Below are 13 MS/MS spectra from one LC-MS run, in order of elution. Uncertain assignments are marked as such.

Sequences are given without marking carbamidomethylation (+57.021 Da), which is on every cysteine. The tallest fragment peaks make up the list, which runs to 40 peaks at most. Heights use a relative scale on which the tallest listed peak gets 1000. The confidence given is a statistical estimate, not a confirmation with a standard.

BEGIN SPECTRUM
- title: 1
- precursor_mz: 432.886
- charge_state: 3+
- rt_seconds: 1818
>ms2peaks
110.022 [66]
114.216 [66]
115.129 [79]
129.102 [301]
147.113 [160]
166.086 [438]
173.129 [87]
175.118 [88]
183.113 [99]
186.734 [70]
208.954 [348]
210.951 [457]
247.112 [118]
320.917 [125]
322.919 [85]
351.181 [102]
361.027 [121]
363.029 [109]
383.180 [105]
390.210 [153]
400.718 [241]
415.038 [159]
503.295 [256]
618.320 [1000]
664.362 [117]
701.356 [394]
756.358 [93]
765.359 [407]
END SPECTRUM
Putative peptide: unassigned

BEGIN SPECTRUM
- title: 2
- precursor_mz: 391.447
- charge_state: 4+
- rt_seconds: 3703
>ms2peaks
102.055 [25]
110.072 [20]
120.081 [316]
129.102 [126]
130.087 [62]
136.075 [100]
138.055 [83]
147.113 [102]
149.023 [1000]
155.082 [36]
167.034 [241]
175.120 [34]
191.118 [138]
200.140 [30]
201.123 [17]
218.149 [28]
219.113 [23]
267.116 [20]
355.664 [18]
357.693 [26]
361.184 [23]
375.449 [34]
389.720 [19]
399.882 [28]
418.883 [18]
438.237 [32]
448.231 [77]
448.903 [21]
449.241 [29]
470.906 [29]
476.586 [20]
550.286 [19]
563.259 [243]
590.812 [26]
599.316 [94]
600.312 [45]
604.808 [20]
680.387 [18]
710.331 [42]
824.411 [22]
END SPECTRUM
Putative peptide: unknown

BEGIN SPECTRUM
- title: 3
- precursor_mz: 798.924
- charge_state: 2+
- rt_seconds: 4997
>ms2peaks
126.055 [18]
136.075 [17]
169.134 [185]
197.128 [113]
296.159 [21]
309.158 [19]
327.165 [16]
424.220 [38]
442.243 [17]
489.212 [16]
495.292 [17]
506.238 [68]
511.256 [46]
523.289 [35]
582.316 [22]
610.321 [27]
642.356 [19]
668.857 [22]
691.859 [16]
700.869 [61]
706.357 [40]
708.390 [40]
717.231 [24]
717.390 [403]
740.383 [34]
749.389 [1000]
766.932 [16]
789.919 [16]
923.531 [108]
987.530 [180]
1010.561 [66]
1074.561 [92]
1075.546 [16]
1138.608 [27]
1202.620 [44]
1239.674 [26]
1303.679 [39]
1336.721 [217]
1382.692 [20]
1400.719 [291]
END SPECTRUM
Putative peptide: VPPTQSPALSIPM(ox)SR (confidence 0.99)
Chemical formula: C69H117N19O22S
Theoretical neutral mass: 1595.8341 Da
From protein: Altered inheritance of mitochondria protein 19, mitochondrial (AIM19, P40502)
Protein positions: 50-64
Peak assignments:
y4: 506.238
y6: 706.357
y9: 987.530
y10: 1074.561
y11: 1202.620
y12: 1303.679
y13: 1400.719
y13^2+: 700.869
y14^2+: 749.389
b2: 197.128
b5: 523.289
b6: 610.321
y4-64: 442.243
y4-17: 489.212
y6-64: 642.356
y9-64: 923.531
y10-64: 1010.561
y12-64: 1239.674
y13-64: 1336.721
y13-18^2+: 691.859
y14-64^2+: 717.390
y14-18^2+: 740.383
a2: 169.134
a5: 495.292
p-18^2+: 789.919
internal PPT: 296.159
internal PTQ-18: 309.158
internal PTQ: 327.165
internal PPTQ: 424.220

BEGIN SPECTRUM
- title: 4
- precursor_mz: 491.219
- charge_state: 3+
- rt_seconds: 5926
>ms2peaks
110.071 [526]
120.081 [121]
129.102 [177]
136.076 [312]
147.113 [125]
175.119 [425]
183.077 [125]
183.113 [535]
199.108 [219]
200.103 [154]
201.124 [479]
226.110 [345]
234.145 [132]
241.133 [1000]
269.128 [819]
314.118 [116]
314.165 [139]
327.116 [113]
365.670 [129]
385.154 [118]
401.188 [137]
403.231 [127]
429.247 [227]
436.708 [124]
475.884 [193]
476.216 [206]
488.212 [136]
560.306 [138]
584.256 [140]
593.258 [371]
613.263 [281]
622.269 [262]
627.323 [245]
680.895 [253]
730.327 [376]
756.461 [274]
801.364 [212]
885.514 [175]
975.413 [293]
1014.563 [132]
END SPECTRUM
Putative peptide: unknown

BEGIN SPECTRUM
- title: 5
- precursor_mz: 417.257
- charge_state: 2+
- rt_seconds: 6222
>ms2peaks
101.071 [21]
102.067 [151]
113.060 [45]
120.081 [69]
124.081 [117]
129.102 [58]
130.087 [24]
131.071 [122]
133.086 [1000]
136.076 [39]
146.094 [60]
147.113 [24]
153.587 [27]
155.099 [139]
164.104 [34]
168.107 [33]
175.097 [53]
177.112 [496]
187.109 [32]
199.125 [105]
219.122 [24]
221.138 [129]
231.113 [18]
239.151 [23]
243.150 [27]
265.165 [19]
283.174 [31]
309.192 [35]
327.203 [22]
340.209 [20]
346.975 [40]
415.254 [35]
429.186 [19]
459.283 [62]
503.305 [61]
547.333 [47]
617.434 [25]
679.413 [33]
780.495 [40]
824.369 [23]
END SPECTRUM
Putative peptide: unassigned

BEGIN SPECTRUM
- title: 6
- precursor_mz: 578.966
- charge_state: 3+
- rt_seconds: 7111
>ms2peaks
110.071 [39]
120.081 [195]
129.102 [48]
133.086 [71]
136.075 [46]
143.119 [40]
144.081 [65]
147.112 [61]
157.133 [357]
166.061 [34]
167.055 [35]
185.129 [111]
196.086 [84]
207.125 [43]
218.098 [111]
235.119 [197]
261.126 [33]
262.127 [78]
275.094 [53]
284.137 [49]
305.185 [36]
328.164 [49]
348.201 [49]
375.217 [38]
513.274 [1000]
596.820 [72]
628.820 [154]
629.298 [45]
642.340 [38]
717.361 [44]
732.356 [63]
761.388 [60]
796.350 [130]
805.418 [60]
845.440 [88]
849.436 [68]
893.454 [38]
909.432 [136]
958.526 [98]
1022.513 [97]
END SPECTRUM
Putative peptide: ALFFPHLIGTAM(ox)DGTK (confidence 0.90)
Chemical formula: C80H123N19O22S
Theoretical neutral mass: 1733.8811 Da
From protein: Mitochondrial ATPase complex subunit ATP10 (ATP10, P18496)
Protein positions: 113-128
Peak assignments:
y1: 147.112
y3: 305.185
y8: 796.350
y9: 909.432
y10: 1022.513
y12^2+: 628.820
b2: 185.129
y1-18: 129.102
y8-64: 732.356
y9-64: 845.440
y10-64: 958.526
y12-64^2+: 596.820
a2: 157.133
internal PHL: 348.201
immonium H: 110.071
immonium F: 120.081

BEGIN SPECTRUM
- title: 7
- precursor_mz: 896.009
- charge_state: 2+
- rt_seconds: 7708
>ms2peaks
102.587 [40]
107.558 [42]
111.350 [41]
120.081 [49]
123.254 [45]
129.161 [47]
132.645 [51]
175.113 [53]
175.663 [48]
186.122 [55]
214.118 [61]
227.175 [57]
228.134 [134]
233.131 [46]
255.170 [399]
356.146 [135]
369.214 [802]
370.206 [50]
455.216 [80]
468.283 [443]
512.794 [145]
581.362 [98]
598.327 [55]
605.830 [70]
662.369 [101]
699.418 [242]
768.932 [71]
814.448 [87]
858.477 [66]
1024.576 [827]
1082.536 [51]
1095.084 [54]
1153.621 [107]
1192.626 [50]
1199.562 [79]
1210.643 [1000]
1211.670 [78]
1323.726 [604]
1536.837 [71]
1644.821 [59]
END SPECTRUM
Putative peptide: no reliable match

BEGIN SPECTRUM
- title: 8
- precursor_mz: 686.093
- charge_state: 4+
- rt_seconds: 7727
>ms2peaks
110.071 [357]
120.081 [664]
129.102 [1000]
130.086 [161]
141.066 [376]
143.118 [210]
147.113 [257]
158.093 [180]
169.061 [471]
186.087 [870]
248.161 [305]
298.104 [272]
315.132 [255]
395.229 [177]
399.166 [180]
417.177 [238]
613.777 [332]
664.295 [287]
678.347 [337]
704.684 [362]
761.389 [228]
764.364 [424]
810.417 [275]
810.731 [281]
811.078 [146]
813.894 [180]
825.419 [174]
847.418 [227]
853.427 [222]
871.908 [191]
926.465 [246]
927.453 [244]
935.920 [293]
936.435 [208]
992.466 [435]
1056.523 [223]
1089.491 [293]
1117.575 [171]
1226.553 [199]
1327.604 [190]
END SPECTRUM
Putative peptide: no reliable match

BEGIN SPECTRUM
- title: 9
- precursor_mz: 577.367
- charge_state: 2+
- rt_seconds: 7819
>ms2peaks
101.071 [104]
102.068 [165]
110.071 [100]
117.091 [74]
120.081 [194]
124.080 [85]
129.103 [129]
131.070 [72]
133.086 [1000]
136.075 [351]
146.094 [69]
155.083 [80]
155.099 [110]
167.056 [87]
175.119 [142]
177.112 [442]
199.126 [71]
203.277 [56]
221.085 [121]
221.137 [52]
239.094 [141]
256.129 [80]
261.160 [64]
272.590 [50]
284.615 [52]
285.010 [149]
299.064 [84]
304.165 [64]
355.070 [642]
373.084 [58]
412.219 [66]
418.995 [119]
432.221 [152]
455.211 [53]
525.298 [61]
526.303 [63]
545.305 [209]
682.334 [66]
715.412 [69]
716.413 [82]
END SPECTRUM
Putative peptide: unassigned

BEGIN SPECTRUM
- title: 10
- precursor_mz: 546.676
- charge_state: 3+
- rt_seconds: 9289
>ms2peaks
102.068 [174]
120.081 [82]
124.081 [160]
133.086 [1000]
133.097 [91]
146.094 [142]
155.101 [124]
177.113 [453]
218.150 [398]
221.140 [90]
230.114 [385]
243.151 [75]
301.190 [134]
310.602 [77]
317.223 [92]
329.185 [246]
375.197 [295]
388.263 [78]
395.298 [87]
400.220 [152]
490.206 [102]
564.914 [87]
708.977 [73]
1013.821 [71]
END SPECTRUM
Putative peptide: no reliable match

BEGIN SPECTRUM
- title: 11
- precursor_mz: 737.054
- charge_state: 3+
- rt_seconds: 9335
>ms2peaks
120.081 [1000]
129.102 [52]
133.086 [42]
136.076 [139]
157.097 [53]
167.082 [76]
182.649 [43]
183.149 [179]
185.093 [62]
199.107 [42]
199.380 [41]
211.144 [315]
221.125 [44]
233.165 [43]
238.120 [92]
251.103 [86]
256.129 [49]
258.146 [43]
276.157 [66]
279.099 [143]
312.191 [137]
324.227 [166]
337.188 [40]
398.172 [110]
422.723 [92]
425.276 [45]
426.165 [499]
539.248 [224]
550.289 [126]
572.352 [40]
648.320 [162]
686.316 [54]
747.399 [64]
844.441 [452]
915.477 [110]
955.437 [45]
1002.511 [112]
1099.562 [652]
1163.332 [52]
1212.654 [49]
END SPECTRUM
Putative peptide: no reliable match

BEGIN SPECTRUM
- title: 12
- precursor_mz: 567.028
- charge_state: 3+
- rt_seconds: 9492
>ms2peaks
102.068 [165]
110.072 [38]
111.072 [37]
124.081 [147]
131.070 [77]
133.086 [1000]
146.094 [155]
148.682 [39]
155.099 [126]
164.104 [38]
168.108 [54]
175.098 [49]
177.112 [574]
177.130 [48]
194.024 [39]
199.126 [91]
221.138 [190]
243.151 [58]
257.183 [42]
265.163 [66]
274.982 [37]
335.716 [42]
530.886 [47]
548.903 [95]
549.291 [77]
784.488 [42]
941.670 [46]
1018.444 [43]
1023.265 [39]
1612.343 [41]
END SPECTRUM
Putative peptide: no peptide assigned

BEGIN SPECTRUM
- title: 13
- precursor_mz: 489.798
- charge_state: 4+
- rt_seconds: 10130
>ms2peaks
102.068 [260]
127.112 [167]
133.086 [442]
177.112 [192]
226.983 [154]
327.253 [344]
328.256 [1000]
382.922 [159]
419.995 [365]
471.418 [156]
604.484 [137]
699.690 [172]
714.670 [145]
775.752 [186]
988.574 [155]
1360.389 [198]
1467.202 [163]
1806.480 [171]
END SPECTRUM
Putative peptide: unidentified

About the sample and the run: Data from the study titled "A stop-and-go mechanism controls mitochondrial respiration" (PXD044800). The biological material was derived from Saccharomyces cerevisiae. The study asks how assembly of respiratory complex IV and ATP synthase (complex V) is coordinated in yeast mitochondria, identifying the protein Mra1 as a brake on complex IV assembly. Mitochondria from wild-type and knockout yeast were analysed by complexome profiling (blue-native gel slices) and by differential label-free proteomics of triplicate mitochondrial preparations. The sample: material: mitochondria. Protease used: trypsin. The experiment used Orbitrap Exploris 480 as its mass spectrometer.